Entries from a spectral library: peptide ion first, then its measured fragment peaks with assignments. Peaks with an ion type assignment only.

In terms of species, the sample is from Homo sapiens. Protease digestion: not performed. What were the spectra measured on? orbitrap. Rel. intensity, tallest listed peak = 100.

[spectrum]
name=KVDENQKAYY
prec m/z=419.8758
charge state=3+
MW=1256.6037
101.071 = 4 [imm. Q], 136.076 = 100 [imm. Y], 182.081 = 32 [y1], 343.196 = 5 [b3], 345.144 = 3 [y2], 457.239 = 4 [b8^2+], 472.237 = 5 [b4], 569.252 = 3 [b5-NH3],
697.312 = 4 [b6-NH3], 714.342 = 7 [b6], 1257.606 = 21 [parent]
Probability correct: 99%

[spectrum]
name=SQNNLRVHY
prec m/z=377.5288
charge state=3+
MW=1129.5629
84.045 = 14 [imm. Q-NH3], 86.097 = 41 [imm. L/I], 87.056 = 15 [imm. N], 110.071 = 100 [imm. H], 136.076 = 71 [imm. Y], 182.081 = 27 [y1], 216.098 = 13 [b2], 319.141 = 19 [y2],
401.224 = 13 [y6^2+], 574.311 = 14 [y4], 687.391 = 11 [y5], 801.432 = 7 [y6], 898.452 = 22 [y7-NH3], 915.479 = 44 [y7], 1026.509 = 75 [y8-NH3], 1130.569 = 39 [parent]
Probability correct: 99%

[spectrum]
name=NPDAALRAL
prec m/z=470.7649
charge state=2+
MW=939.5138
70.066 = 79 [imm. P], 86.097 = 74 [imm. L/I], 132.102 = 11 [y1], 184.109 = 10 [a2], 185.092 = 10 [int(PD-CO)], 195.076 = 16 [b2-NH3], 212.103 = 17 [b2], 213.087 = 15 [int(PD)],
284.124 = 10 [int(PDA)], 310.103 = 9 [b3-NH3], 359.240 = 25 [y3], 543.360 = 58 [y5], 614.398 = 100 [y6], 711.413 = 8 [y7-H2O], 729.423 = 78 [y7], 826.474 = 64 [y8]
Probability correct: 99%

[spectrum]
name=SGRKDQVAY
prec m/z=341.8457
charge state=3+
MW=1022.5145
72.079 = 26 [imm. V], 84.045 = 4 [imm. Q-NH3], 84.081 = 6 [imm. K-NH3], 101.071 = 4 [imm. Q], 136.076 = 100 [imm. Y], 182.081 = 54 [y1], 253.117 = 4 [y2], 272.645 = 5 [b5^2+],
328.161 = 14 [b6-NH3^2+], 413.215 = 3 [b8-NH3^2+], 544.282 = 6 [b5], 672.340 = 19 [b6], 743.415 = 75 [a7], 754.385 = 12 [b7-NH3], 771.405 = 9 [b7]
Probability correct: 98%

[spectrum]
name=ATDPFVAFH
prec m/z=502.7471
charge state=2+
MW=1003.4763
70.064 = 33 [imm. P], 72.081 = 13 [imm. V], 74.061 = 14 [imm. T], 110.072 = 11 [imm. H], 120.081 = 37 [imm. F], 145.097 = 28 [a2], 155.082 = 35 [b2-H2O], 173.092 = 19 [b2],
217.134 = 16 [int(PF-CO)], 245.128 = 14 [int(PF)], 270.108 = 24 [b3-H2O], 303.146 = 24 [y2], 344.197 = 15 [int(PFV)], 360.155 = 9 [int(DPF)], 374.182 = 28 [y3], 415.236 = 15 [int(PFVA)],
473.250 = 25 [y4], 562.302 = 12 [int(PFVAF)], 620.319 = 26 [y5], 717.368 = 100 [y6], 832.390 = 9 [y7]
Probability correct: 99%